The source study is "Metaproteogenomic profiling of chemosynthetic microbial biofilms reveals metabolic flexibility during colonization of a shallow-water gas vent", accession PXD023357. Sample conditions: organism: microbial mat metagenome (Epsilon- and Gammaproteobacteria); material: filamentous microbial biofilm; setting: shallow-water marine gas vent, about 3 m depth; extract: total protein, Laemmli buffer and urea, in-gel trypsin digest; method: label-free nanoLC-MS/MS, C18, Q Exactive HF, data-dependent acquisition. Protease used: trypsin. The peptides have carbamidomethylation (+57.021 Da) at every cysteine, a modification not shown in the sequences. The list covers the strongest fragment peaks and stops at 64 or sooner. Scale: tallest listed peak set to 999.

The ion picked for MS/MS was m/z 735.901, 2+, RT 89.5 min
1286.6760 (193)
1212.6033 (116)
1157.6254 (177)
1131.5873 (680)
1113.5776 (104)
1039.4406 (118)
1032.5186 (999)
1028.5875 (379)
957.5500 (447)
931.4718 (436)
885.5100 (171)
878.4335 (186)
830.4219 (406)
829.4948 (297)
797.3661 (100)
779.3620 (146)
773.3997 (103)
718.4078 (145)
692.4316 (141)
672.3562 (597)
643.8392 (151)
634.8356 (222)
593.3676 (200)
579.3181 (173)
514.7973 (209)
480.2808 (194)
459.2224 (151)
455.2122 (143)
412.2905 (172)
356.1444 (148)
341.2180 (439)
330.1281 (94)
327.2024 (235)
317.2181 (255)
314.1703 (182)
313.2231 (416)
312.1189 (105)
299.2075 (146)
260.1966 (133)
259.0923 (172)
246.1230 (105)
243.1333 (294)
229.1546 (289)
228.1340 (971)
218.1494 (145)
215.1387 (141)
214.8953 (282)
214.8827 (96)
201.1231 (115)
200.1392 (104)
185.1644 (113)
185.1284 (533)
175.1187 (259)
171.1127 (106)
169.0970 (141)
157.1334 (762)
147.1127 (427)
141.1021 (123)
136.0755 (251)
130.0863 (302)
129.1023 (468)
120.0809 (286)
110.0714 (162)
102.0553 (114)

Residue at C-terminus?
That is lysine (K).

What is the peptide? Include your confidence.
ALEEAGAHVIYGIK
Confidence in the match: 0.99

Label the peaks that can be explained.
mz,ion
102.0553,immonium E
110.0714,immonium H
129.1023,y1-18
130.0863,y1-17
136.0755,immonium Y
147.1127,y1
157.1334,a2
185.1284,b2
260.1966,y2
299.2075,y3-18
312.1189,internal-EEA-18
314.1703,b3
317.2181,y3
330.1281,internal-EEA
480.2808,y4
514.7973,y10(2+)
579.3181,y11(2+)
593.3676,y5
634.8356,y12-18(2+)
643.8392,y12(2+)
692.4316,y6
779.3620,b8
829.4948,y7
878.4335,b9
957.5500,y9
1028.5875,y10
1157.6254,y11
1286.6760,y12

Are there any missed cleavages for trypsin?
It has none.